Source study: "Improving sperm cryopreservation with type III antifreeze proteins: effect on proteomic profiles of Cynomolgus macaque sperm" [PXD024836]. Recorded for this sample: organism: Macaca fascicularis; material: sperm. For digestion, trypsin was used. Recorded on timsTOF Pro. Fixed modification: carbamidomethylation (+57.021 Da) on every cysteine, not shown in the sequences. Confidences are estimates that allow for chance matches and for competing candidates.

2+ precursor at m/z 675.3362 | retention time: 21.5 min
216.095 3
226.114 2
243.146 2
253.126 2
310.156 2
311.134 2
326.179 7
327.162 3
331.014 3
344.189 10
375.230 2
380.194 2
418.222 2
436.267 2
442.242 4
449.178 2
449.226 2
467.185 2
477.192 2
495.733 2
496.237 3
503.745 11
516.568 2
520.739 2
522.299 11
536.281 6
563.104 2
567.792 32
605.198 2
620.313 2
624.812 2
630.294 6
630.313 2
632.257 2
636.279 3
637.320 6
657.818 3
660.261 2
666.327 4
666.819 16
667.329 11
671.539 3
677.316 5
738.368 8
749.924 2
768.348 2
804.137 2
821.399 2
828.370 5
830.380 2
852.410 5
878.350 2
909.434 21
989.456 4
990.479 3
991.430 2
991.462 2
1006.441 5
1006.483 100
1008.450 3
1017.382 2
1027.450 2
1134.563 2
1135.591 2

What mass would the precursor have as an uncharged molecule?
The m/z less the proton mass (1.00728), all multiplied by 2, is 1348.658 Da.

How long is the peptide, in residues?
Residue count: 12.

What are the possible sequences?
TNKPGNTDFSIR (99%)

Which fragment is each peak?
y3 = 375.230; y4 = 522.299; y5 = 637.320; y6 = 738.368; y7 = 852.410; y8 = 909.434; y9 = 1006.483; y9²⁺ = 503.745; y10²⁺ = 567.792; y11²⁺ = 624.812; b2 = 216.095; b3 = 344.189; b8 = 828.370; y9-NH3 = 989.456; b3-H2O = 326.179; b3-NH3 = 327.162; precursor-H2O²⁺ = 666.327; precursor-NH3²⁺ = 666.819; internal PGNTDF = 632.257

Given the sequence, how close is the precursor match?
Theoretical m/z 675.3440; mass error -11.6 ppm.

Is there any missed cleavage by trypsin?
No missed sites.

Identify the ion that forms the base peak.
The peak at m/z 1006.483 belongs to y9, i.e. the last 9 residues (PGNTDFSIR), charge 1+.

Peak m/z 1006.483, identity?
The peak at m/z 1006.483 is y9: the last 9 residues (PGNTDFSIR), charge 1+.